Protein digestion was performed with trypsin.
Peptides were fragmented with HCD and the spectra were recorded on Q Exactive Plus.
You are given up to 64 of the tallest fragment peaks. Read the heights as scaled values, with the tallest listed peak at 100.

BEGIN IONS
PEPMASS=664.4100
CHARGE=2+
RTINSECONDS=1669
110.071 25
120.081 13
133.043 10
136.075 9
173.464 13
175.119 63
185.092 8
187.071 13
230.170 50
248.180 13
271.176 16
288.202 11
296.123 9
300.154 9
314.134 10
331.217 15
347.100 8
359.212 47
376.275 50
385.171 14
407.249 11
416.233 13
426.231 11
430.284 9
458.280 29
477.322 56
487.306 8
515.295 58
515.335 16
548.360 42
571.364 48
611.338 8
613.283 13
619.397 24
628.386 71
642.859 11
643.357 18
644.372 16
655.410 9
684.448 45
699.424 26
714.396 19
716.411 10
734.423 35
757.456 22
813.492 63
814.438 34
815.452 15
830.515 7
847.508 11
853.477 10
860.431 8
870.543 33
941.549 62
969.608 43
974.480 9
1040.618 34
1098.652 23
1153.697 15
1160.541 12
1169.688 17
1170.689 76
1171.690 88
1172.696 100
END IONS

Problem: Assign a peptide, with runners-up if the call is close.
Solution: [+229.1629]-EVLLEQVIR
Match confidence: firm, 99%

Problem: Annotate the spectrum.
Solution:
* 175.119 = y_1+
* 288.202 = y_2+
* 644.372 = y_5+
* 757.456 = y_6+
* 870.543 = y_7+
* 969.608 = y_8+
* 359.212 = b_1+
* 458.280 = b_2+
* 571.364 = b_3+
* 684.448 = b_4+
* 813.492 = b_5+
* 941.549 = b_6+
* 1040.618 = b_7+
* 1153.697 = b_8+
* 271.176 = y_2-NH3+
* 331.217 = a_1+
* 430.284 = a_2+
* 655.410 = parent-H2O++
* 230.170 = whole tag

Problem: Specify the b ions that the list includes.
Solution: b1, b2, b3, b4, b5, b6, b7 and b8.

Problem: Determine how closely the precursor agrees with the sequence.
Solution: Error in ppm: -1.5 (calculated m/z 664.4110).

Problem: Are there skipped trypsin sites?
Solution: No missed sites.

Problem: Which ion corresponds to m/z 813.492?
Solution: The ion b_5+ accounts for m/z 813.492: the first 5 residues (EVLLE), charge 1+.